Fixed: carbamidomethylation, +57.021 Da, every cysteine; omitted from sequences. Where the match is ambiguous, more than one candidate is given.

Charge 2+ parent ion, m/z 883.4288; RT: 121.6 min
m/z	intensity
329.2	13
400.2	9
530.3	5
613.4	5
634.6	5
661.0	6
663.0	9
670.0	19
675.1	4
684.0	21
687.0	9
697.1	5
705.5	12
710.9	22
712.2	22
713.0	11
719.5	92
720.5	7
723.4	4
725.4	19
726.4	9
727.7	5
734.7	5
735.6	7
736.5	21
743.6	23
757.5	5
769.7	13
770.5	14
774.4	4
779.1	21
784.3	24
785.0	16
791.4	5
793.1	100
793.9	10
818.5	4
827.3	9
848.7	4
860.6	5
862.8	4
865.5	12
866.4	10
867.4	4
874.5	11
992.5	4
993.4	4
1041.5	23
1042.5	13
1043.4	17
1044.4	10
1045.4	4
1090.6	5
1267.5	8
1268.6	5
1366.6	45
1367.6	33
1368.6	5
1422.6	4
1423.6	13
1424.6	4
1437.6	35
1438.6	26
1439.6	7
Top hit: VLNGEYDHIPEVAFY
Estimated confidence: firm
Chemical formula: C83H116N18O25
Error: +4.0 ppm
Bond coverage: 7 of 14
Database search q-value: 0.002
Neutral mass: 1764.843 Da
Peptide ends: one end was not made by the enzyme
Residues the ladder does not order: V1-Y6, H8-I9, P10-E11
Peaks accounted for:
* 329.2 = y2
* 400.2 = y3
* 684.0 = b12^2+
* 719.5 = b13^2+
* 725.4 = y6
* 726.4 = y6 M+1
* 774.4 = b7-NH3
* 791.4 = b7
* 793.1 = b14^2+
* 874.5 = prec-H2O^2+
* 1041.5 = b9
* 1042.5 = b9 M+1
* 1090.6 = y9
* 1267.5 = b11
* 1268.6 = b11 M+1
* 1366.6 = b12
* 1367.6 = b12 M+1
* 1437.6 = b13
* 1438.6 = b13 M+1

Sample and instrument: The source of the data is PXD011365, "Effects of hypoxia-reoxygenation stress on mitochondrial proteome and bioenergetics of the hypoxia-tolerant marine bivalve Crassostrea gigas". Origin (species): Magallana gigas. The sample: material: gill mitochondria; extract: phosphoprotein-enriched mitochondrial proteins. Protein digestion was performed with trypsin. The experiment used CID for fragmentation. Fragment masses are of low resolution, good to about 0.5 m/z.